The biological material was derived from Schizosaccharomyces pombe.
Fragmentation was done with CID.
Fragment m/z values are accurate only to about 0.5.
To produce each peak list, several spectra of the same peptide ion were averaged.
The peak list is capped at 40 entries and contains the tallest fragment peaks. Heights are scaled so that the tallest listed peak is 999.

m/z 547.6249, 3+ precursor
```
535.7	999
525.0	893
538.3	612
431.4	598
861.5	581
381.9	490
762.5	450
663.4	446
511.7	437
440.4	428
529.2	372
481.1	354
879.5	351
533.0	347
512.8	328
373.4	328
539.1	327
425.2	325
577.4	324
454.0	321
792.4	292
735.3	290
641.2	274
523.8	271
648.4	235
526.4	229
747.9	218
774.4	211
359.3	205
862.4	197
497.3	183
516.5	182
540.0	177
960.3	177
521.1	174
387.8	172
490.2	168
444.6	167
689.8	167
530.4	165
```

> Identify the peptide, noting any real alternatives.
NAHNLLVSGSADTTLK 0.99

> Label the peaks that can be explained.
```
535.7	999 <none>
525.0	893 <none>
538.3	612 <none>
431.4	598 <none>
861.5	581 <none>
381.9	490 <b7++>
762.5	450 <b7>
663.4	446 <b6>
511.7	437 <none>
440.4	428 <y9++>
529.2	372 <none>
481.1	354 <none>
879.5	351 <y9>
533.0	347 <b11++>
512.8	328 <none>
373.4	328 <none>
539.1	327 <none>
425.2	325 <b8++>
577.4	324 <y5>
454.0	321 <b9++>
792.4	292 <y8>
735.3	290 <y7>
641.2	274 <b13++>
523.8	271 <b11-H2O++>
648.4	235 <y6>
526.4	229 <none>
747.9	218 <b15++>
774.4	211 <y8-H2O>
359.3	205 <none>
862.4	197 <none>
497.3	183 <b10++>
516.5	182 <none>
540.0	177 <none>
960.3	177 <none>
521.1	174 <none>
387.8	172 <y8-H2O++>
490.2	168 <y10++>
444.6	167 <none>
689.8	167 <none>
530.4	165 <none>
```